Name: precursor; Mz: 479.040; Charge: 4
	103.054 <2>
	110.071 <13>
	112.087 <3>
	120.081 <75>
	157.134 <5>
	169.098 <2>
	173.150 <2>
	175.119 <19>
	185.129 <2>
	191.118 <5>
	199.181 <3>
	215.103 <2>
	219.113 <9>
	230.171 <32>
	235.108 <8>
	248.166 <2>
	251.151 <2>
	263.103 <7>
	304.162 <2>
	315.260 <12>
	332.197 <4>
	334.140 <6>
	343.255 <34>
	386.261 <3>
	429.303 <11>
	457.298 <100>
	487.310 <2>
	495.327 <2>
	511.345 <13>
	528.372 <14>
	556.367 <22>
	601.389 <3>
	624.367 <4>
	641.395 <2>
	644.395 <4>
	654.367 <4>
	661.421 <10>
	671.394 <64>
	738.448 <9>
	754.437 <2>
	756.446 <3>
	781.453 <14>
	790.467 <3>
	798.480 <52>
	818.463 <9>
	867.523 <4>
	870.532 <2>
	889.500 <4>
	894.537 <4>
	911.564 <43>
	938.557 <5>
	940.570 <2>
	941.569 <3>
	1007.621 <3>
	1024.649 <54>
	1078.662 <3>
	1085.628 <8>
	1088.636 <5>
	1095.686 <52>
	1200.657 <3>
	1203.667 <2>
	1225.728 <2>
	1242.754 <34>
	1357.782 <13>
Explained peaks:
y1: 175.119
y2: 304.162
y3: 661.421
y4: 798.480
y5: 911.564
y6: 1024.649
y7: 1095.686
y8: 1242.754
y9: 1357.782
b1: 343.255
b2: 457.298
b3: 556.367
b4: 671.394
b5: 818.463
b6: 889.500
y3-17: 644.395
y4-17: 781.453
y5-17: 894.537
y6-17: 1007.621
y7-17: 1078.662
y8-17: 1225.728
b4-17: 654.367
a1: 315.260
a2: 429.303
a3: 528.372
a5: 790.467
internal-AL-28: 157.134
internal-AL: 185.129
internal-FA-28: 191.118
internal-VD: 215.103
internal-FA: 219.113
internal-DF-28: 235.108
internal-IH: 251.151
internal-DF: 263.103
internal-FAL: 332.197
internal-DFA: 334.140
internal-K(+229.16)E: 487.310
internal-HK(+229.16): 495.327
internal-HK(+229.16)E: 624.367
immonium H: 110.071
immonium R-17: 112.087
immonium F: 120.081
tag ion: 230.171
Candidate sequences:
* (+229.16)-LNVDFALIHK(+229.16)ER - 0.99
Calculated monoisotopic mass: 1912.1300 Da | Intensity explained: 90% | Backbone bonds with an ion: 11 of 11 | Observed mass: 1912.131 Da

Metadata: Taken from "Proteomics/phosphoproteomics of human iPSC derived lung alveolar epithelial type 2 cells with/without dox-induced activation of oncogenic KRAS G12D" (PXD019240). The sample material stems from Homo sapiens. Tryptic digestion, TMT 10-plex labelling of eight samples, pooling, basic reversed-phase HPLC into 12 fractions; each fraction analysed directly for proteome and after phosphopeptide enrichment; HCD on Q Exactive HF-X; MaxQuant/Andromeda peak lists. Experimental condition: strain: iPSC line with NKX2-1 GFP and SFTPC tdTomato reporters; material: iPSC-derived alveolar epithelial type 2 cells; genotype: doxycycline-inducible KRAS G12D in AAVS1; extract: whole proteome; tmt mix: doxycycline vs vehicle. The proteins were cleaved with trypsin. Analysis was carried out on Q Exactive HF-X. Peaks come from MaxQuant's processed lists, in which most multiply charged fragments are given as 1+.